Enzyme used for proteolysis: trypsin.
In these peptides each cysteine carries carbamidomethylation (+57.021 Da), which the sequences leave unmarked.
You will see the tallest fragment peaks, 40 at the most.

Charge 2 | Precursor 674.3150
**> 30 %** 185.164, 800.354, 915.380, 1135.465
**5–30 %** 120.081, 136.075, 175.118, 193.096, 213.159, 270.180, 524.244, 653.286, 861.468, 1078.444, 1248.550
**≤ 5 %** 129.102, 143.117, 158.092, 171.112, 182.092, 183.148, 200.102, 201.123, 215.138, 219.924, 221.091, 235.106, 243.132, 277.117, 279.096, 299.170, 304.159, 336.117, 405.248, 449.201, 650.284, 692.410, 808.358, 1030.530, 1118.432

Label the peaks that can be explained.
175.118 = y1 +R; 304.159 = y2 +E; 524.244 = y4 +GY; 653.286 = y5 +E; 800.354 = y6 +F; 915.380 = y7 +D; 1078.444 = y8 +Y; 1135.465 = y9 +G; 1248.550 = y10 +L; 213.159 = b2 +VL; 270.180 = b3 +G; 158.092 = y1-NH3; 1118.432 = y9-NH3; 185.164 = a2; 143.117 = LG-CO internal; 171.112 = LG internal; 193.096 = GY-CO internal; 221.091 = GY internal; 277.117 = FE internal; 279.096 = YD internal; 336.117 = GYD internal; 449.201 = LGYD internal; 120.081 = immonium F; 136.075 = immonium Y

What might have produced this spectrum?
VLGYDFEGYER
Conf.: very high, 99%

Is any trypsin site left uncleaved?
None were missed.

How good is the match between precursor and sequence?
Calculated m/z 674.3144 implies an error of +0.9 ppm.